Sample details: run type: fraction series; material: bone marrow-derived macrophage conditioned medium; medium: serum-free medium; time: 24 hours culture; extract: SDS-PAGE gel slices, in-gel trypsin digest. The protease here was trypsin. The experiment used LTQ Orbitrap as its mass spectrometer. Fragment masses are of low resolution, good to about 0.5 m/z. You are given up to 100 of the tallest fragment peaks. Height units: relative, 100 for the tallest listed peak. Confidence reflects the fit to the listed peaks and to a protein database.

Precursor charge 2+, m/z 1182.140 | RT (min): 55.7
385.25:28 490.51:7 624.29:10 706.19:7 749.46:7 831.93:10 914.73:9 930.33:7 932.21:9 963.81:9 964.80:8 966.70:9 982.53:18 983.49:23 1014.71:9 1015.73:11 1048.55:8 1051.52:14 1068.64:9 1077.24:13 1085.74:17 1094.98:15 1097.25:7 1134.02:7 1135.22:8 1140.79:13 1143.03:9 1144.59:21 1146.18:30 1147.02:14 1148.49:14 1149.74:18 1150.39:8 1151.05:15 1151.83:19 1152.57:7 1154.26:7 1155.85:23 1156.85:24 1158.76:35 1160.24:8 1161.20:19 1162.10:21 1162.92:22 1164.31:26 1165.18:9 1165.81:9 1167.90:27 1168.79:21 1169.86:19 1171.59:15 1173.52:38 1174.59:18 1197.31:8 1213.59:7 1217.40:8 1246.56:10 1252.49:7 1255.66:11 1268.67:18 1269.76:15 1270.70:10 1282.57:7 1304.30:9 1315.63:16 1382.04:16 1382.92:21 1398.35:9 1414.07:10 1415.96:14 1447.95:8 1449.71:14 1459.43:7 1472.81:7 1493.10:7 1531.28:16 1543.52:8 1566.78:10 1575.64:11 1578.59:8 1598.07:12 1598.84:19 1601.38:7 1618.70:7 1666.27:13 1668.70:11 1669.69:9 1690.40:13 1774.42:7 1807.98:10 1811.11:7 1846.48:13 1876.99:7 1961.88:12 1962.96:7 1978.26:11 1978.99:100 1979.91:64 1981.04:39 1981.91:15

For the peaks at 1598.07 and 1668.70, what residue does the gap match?
The residue matching the gap of 70.63 is alanine (A), residue mass 71.04.

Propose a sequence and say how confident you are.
{"LRDPAAAASELGYVFQAITLTR": "almost certain"}

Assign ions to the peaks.
385.25 (b3); 490.51 (y4); 624.29 (b6); 749.46 (b8-NH3); 982.53 (b10); 1048.55 (y9); 1152.57 (b12); 1173.52 (parent-H2O 2+); 1268.67 (y11); 1269.76 (y11 isotope); 1315.63 (b13); 1598.07 (y14); 1668.70 (y15); 1669.69 (y15 isotope); 1811.11 (y17); 1978.99 (y19); 1979.91 (y19 isotope)

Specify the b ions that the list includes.
b3, b6, b10, b12 and b13.

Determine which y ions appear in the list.
y4, y9, y11, y14, y15, y17 and y19.

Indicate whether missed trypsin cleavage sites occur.
missed=1; after R2.

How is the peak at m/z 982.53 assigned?
At m/z 982.53: b10, corresponding to the first 10 residues (LRDPAAAASE), charge 1+.